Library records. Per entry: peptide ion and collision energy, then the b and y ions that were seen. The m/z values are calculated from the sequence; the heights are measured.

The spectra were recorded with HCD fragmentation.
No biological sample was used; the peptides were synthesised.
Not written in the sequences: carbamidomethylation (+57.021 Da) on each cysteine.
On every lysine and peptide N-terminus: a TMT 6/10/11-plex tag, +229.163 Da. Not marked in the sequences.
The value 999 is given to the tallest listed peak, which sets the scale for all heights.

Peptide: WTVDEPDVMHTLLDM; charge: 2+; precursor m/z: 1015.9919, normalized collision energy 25
378.169 30 y3
416.250 60 b1
517.297 30 b2
592.301 40 y5
616.366 50 b3
720.345 370 b10++
729.360 170 y6
731.393 240 b4
770.869 729 b11++
827.411 689 b12++
860.435 190 b5
883.953 789 b13++
941.466 999 b14++
959.469 60 y8
1072.515 120 b7
1171.583 120 b8
1300.591 30 y11
1302.624 130 b9
1439.683 30 b10

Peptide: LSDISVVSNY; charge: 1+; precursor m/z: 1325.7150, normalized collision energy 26
343.254 70 b1
430.286 30 b2
545.313 370 b3
658.397 300 b4
745.429 270 b5
844.498 679 b6
943.566 999 b7
1030.598 300 b8
1144.641 290 b9

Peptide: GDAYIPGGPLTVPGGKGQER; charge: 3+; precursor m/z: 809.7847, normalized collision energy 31
175.119 83 y1
402.219 166 b2
473.256 83 b3
529.301 472 y8++
578.835 83 y9++
629.359 83 y10++
636.319 389 b4
734.428 111 y12++
749.403 999 b5
762.938 55 y13++
791.449 28 y14++
839.976 611 y15++
896.518 83 y16++
903.477 55 b7
960.499 250 b8
1013.568 83 y18++
1057.595 666 y8
1127.118 55 b19++
1156.664 83 y9
1257.711 55 y10
1370.752 55 b12
1678.944 55 y15